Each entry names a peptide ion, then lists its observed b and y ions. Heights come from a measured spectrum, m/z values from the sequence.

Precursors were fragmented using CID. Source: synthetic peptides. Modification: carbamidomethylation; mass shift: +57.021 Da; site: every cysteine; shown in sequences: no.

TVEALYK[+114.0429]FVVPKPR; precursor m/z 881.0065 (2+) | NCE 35
272.17	6	y2
330.17	2	b3
400.27	3	y3
401.20	6	b4
497.32	100	y4
514.29	4	b5
542.83	2	y8 2+
596.39	61	y5
624.37	6	y9 2+
632.85	1	b10 2+
677.35	5	b6
680.91	8	y10 2+
695.46	21	y6
716.43	21	y11 2+
780.95	15	y12 2+
830.48	2	y13 2+
842.52	38	y7
919.49	8	b7
1066.56	6	b8
1084.66	25	y8
1165.63	15	b9
1247.73	26	y9
1264.69	32	b10
1360.81	5	y10
1361.75	6	b11
1431.85	2	y11
1489.84	2	b12
1560.89	2	y12
1586.89	2	b13

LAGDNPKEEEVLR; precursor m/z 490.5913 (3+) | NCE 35
175.12	1	y1
185.13	9	b2
288.20	3	y2
348.69	1	b7 2+
357.18	13	b4
387.27	4	y3
413.21	2	b8 2+
471.22	3	b5
477.73	1	b9 2+
516.31	5	y4
542.25	2	b10 2+
557.30	47	y9 2+
591.79	1	b11 2+
614.81	2	y10 2+
643.32	100	y11 2+
645.36	5	y5
678.84	23	y12 2+
696.37	2	b7
774.40	3	y6

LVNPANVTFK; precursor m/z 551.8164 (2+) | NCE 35
213.16	25	b2
294.18	1	y2
327.20	29	b3
388.72	3	y7 2+
395.23	4	y3
445.74	100	y8 2+
494.30	2	y4
495.29	5	b5
608.34	2	y5
609.34	2	b6
679.38	3	y6
708.40	2	b7
776.43	73	y7
890.47	90	y8
956.52	2	b9
989.54	1	y9

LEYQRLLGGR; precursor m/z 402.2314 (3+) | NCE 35
243.13	13	b2
289.16	7	y3
336.22	2	y6 2+
458.77	4	b7 2+
481.78	100	y8 2+
546.30	18	y9 2+